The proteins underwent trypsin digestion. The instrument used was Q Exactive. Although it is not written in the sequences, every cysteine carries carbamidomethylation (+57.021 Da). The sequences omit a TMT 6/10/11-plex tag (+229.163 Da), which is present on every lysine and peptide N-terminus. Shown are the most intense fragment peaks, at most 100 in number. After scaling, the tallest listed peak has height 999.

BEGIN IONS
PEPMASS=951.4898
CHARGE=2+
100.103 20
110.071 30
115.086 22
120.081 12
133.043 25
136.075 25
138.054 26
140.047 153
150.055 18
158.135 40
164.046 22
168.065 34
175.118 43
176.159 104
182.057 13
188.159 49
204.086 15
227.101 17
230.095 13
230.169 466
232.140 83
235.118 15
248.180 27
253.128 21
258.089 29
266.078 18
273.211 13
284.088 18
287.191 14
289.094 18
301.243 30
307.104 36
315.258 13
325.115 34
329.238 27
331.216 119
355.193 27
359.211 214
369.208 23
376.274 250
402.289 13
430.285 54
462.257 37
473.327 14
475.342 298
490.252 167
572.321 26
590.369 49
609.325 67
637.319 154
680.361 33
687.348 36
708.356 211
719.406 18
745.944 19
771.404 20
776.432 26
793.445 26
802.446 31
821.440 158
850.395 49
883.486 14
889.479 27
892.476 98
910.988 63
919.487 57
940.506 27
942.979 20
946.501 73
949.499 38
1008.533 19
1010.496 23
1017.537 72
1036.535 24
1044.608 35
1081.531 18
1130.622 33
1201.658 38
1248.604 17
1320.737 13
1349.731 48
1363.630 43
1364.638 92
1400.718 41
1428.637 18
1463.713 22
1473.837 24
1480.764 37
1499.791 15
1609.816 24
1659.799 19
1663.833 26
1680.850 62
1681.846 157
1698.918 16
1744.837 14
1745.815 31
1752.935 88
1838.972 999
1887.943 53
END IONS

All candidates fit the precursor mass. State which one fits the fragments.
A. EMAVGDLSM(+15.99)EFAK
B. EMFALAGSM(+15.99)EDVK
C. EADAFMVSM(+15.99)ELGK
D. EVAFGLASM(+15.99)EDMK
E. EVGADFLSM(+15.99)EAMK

Option B.

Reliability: 0.99
Peak assignments:
ion	m/z
whole tag	230.17
y2	475.34
y1	376.27
b1	359.21
b4	708.36
b2	490.25
b5	821.44
b3	637.32
a1	331.22
b6	892.48
y7-CH4SO	946.50
y8-CH4SO	1017.54
a3	609.33
precursor-CH4SO++	919.49
y3	590.37
b11-CH4SO	1363.63
b7	949.50
y10-CH4SO	1201.66
a2	462.26
a4	680.36
y9-CH4SO	1130.62
y5-CH4SO	802.45
y6-CH4SO	889.48
a5	793.45
b8	1036.54
y7	1010.50
precursor-NH3++	942.98
a8	1008.53
y4	719.41
y8	1081.53
b10-CH4SO	1248.60
imm. F	120.08